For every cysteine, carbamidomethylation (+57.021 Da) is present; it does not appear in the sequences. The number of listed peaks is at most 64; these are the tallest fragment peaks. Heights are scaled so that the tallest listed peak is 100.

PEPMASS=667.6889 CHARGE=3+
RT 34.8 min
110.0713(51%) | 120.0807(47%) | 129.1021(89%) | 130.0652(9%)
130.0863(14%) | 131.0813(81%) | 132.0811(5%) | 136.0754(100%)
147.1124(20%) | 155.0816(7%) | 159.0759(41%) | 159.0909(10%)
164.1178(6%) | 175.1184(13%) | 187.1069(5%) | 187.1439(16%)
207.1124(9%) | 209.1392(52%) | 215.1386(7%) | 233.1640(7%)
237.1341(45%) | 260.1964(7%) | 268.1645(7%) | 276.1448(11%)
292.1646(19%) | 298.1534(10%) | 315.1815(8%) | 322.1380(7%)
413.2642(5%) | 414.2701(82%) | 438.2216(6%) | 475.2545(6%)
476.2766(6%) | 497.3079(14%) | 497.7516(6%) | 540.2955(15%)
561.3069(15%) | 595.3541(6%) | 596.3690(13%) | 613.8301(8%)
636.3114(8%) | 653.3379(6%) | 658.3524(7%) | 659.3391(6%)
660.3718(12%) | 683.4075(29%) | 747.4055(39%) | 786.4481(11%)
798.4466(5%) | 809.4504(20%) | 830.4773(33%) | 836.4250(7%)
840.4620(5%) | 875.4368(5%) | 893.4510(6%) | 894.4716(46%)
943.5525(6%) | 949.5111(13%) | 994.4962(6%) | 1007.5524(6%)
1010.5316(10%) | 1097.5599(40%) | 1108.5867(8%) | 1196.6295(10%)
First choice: SAYKWKETLFSVM(+15.99)PGLK [99%]
Modifications: oxidation on M13 | Precursor error: +0.4 ppm | Matched intensity: 66% | Protein match: Inter-alpha-trypsin inhibitor heavy chain H4 (ITIH4, Q14624) | Order taken from the database: S1-A2, K4-W5, K6-E7, P14-G15
Ions assigned: 120.08 [Imm-F], 129.10 [y1-H2O], 130.09 [y1-NH3], 131.08 [a2], 136.08 [Imm-Y], 147.11 [y1], 155.08 [int PG], 159.08 [b2], 159.09 [Imm-W], 187.11 [int SV], 187.14 [int TL-CO], 215.14 [int TL], 260.20 [y2], 268.16 [int PGL], 292.16 [int YK], 315.18 [int KW], 322.14 [b3], 414.27 [y4], 438.22 [b7-H2O^2], 497.31 [y5-CH4SO], 497.75 [b8^2], 561.31 [y5], 636.31 [b5], 660.37 [y6], 683.41 [y7-CH4SO], 747.41 [y7], 830.48 [y8-CH4SO], 840.46 [y14^2], 875.44 [b7-H2O], 893.45 [b7], 894.47 [y8], 943.55 [y9-CH4SO], 994.50 [b8], 1007.55 [y9]

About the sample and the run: organism=Homo sapiens. Acquired with HCD fragmentation.